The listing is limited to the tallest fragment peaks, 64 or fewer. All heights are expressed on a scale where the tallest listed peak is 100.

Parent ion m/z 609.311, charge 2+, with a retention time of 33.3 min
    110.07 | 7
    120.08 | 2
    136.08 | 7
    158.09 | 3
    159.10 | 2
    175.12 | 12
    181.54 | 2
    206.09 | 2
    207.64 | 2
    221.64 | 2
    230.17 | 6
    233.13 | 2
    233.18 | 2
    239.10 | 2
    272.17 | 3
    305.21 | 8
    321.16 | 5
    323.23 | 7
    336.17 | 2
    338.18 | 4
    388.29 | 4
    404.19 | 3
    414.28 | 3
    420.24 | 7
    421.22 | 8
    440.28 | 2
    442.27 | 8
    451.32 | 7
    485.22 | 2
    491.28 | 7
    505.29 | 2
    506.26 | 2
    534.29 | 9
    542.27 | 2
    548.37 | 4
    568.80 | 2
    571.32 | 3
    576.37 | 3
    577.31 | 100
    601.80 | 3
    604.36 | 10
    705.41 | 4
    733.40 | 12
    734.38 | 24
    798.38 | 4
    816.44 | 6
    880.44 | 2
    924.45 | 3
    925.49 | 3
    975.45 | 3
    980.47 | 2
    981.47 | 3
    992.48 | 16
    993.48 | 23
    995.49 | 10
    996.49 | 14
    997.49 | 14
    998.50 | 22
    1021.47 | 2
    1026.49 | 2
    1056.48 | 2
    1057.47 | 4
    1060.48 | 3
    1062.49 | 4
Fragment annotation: prec-CH4SO++ = 577.31, y6-CH4SO = 734.38, b4 = 733.40, y1 = 175.12, b3 = 604.36, y3-CH4SO = 421.22, whole tag = 305.21, imm. Y = 136.08, b1 = 420.24, b2 = 491.28, b5-CH4SO = 816.44, y2-NH3 = 321.16, y2 = 338.18, y6 = 798.38, a4 = 705.41, a3 = 576.37, y1-NH3 = 158.09, b5 = 880.44, y3 = 485.22
Peptide candidates: {"(tmtpro)-DALEM(ox)YR": 0.99}
Calculated monoisotopic mass: 1216.6083 Da | Intensity explained: 50% | Bonds covered: 6 of 6 | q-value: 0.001 | Order taken from the database: none

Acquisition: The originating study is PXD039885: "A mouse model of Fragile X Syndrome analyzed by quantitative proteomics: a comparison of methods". Sampled organism(s): Mus musculus. Recorded for this sample: material: cerebellum; tmt mix: wild type and Fmr1 knockout. Protease for the digest: trypsin. Mass spectrometer: Orbitrap Eclipse. Fragmentation method: HCD.